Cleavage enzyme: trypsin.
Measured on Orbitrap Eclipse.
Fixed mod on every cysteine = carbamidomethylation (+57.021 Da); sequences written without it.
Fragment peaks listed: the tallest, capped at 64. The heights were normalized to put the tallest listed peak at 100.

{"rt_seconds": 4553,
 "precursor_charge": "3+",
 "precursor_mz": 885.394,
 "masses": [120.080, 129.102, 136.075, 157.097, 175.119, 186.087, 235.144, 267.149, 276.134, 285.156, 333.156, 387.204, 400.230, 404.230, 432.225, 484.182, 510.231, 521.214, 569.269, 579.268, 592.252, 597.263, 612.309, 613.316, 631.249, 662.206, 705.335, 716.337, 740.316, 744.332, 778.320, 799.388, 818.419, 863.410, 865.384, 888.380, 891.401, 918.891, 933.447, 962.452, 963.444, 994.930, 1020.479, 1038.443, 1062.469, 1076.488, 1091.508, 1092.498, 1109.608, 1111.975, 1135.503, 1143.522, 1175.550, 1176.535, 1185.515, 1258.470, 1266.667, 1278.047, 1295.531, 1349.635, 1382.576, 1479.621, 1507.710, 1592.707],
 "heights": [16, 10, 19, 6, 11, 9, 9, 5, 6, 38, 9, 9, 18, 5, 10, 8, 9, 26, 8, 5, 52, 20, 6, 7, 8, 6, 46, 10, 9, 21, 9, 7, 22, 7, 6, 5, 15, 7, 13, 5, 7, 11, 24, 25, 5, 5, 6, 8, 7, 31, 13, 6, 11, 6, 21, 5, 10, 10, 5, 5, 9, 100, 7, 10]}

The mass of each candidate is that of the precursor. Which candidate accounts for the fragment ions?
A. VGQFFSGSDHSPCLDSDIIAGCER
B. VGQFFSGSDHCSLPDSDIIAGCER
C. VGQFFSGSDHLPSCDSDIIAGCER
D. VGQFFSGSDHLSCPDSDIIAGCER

VGQFFSGSDHLPSCDSDIIAGCER, choice C.

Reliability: 0.99
Explained peaks:
m/z 1479.621: y13
m/z 592.252: y5
m/z 705.335: y6
m/z 285.156: b3
m/z 1111.975: y20^2
m/z 521.214: y4
m/z 1038.443: y19^2
m/z 1020.479: y9
m/z 818.419: y7
m/z 1185.515: y21^2
m/z 120.080: Imm-F
m/z 933.447: y8
m/z 1135.503: y10
m/z 994.930: y18^2
m/z 175.119: y1
m/z 1175.550: b11
m/z 129.102: a2
m/z 1278.047: y23^2
m/z 432.225: b4
m/z 1592.707: y14
m/z 1382.576: y12
m/z 186.087: internal GQ
m/z 740.316: y13^2
m/z 333.156: internal GQF
m/z 510.231: internal QFFS
m/z 918.891: b17^2
m/z 662.206: internal PSCDSD
m/z 157.097: b2
m/z 276.134: internal QF
m/z 865.384: y15^2
m/z 1295.531: y11
m/z 579.268: b11-H2O^2
m/z 267.149: b3-H2O
m/z 1062.469: b10
m/z 404.230: a4